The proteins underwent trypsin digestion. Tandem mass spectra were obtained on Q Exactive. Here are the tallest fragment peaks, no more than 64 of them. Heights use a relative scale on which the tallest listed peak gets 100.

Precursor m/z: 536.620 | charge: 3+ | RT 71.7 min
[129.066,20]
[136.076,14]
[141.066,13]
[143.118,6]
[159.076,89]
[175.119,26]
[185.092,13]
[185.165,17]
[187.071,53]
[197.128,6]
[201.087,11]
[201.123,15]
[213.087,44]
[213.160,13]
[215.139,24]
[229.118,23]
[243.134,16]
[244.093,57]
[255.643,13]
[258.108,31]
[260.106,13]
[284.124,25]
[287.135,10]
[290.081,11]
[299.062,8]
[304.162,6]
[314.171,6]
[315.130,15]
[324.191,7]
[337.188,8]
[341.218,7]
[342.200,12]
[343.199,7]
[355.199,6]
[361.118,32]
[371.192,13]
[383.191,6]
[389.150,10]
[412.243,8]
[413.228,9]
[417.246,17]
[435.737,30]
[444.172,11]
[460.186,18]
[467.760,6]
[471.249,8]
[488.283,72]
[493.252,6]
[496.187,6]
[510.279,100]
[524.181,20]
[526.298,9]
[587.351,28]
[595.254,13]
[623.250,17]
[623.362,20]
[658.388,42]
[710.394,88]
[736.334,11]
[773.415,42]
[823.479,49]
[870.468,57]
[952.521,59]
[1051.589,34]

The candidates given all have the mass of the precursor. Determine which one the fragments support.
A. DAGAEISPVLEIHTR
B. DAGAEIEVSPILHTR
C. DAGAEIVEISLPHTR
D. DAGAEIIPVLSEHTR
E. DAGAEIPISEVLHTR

DAGAEIVEISLPHTR, choice C. Count the b and y ions that match: 8 for A, 10 for B, 15 for C, 8 for D and 8 for E.

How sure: 99%
Labelled peaks: 129.07 internal AG, 159.08 a2, 175.12 y1, 185.17 internal IV-28, 187.07 b2, 201.09 internal AE, 201.12 internal IS, 213.16 internal IV, 215.14 internal EI-28, 229.12 internal VE, 243.13 internal EI, 244.09 b3, 255.64 y4^2, 258.11 internal GAE, 287.14 a4, 314.17 internal AEI, 315.13 b4, 324.19 internal EIV-18, 342.20 internal EIV, 371.19 internal GAEI, 412.24 y7^2, 413.23 y3, 444.17 b5, 467.76 y8-18^2, 471.25 internal EIVE, 493.25 y4-17, 510.28 y4, 526.30 y9^2, 623.36 y5, 710.39 y6, 823.48 y7, 952.52 y8, 1051.59 y9
Probably mixed in: VC(+57.02)EAYIPDAVAIER/3 at m/z 535.94, with 260.11 b2, 304.16 y2, 389.15 b3, 417.25 y3, 460.19 b4, 488.28 y4, 587.35 y5, 623.25 b5, 658.39 y6, 736.33 b6, 773.42 y7, 870.47 y8